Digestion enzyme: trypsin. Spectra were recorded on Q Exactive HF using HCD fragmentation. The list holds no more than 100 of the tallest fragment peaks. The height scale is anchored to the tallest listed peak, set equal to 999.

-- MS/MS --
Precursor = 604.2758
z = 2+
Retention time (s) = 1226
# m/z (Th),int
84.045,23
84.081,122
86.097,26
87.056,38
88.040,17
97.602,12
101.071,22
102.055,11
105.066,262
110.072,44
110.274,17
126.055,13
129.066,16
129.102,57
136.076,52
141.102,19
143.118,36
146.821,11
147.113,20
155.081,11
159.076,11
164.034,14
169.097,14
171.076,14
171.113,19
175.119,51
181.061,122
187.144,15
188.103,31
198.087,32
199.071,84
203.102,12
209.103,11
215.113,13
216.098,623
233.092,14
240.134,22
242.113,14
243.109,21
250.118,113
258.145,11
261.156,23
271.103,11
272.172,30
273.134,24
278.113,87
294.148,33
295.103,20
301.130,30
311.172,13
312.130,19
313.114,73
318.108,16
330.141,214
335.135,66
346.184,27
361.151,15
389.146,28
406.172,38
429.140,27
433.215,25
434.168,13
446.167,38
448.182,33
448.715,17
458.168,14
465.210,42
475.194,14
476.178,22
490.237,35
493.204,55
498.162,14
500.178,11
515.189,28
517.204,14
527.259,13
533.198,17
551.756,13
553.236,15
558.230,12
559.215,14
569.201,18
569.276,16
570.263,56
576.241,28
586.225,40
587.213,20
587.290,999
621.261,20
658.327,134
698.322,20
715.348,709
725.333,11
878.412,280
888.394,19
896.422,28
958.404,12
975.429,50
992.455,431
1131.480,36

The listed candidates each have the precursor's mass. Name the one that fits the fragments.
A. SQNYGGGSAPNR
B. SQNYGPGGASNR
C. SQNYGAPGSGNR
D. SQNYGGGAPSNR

Option C, SQNYGAPGSGNR.

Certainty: 0.99
What each peak is: 84.045 imm(Q-NH3), 87.056 imm(N), 101.071 imm(Q), 129.066 internal-GA, 136.076 imm(Y), 141.102 internal-AP-CO, 155.081 internal-PG, 169.097 internal-AP, 175.119 y1+, 188.103 a2+, 198.087 b2-H2O+, 199.071 b2-NH3+, 215.113 internal-QN-CO, 216.098 b2+, 242.113 internal-PGS, 243.109 internal-QN, 250.118 internal-NY-CO, 278.113 internal-NY, 294.148 y6++, 312.130 b3-H2O+, 313.114 b3-NH3+, 330.141 b3+, 335.135 internal-NYG, 346.184 y3+, 406.172 internal-QNY, 433.215 y4+, 465.210 a4+, 475.194 b4-H2O+, 476.178 b4-NH3+, 490.237 y5+, 493.204 b4+, 533.198 b5-NH3+, 551.756 y11-H2O++, 569.276 y6-H2O+, 570.263 y6-NH3+, 587.290 y6+, 621.261 b6+, 658.327 y7+, 698.322 y8-NH3+, 715.348 y8+, 878.412 y9+, 975.429 y10-NH3+, 992.455 y10+